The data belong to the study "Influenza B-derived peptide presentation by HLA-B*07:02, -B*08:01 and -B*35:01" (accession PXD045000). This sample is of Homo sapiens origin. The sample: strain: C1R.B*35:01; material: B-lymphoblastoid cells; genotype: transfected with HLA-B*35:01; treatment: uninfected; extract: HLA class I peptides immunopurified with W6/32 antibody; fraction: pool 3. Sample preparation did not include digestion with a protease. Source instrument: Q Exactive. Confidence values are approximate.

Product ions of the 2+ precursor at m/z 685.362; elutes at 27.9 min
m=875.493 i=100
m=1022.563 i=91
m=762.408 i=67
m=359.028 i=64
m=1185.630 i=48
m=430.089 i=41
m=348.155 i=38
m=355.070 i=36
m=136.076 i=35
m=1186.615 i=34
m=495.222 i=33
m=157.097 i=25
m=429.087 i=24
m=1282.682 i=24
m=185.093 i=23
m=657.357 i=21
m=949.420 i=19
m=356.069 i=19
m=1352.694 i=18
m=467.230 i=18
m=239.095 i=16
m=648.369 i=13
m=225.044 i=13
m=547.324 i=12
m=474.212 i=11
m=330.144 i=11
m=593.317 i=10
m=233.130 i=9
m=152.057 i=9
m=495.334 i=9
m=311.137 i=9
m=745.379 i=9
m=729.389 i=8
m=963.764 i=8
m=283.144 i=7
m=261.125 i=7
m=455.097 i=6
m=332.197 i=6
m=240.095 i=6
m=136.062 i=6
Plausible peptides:
1. SPYFINTSKGQK | near certain
Modified residues: none; Chemical formula: C62H96N16O19; Source protein: 60 kDa heat shock protein, mitochondrial (HSPD1, P10809); Measured neutral mass: 1368.709 Da
Assignments: imm Y 136.076 | a2 157.097 | b2 185.093 | internal PY-CO 233.130 | internal PY 261.125 | internal YF-CO 283.144 | internal YF 311.137 | b3-H2O 330.144 | y3 332.197 | b3 348.155 | a4 467.230 | b4 495.222 | y5 547.324 | y10^2 593.317 | y6 648.369 | y7-NH3 745.379 | y7 762.408 | y8 875.493 | y9 1022.563 | y10 1185.630 | y11 1282.682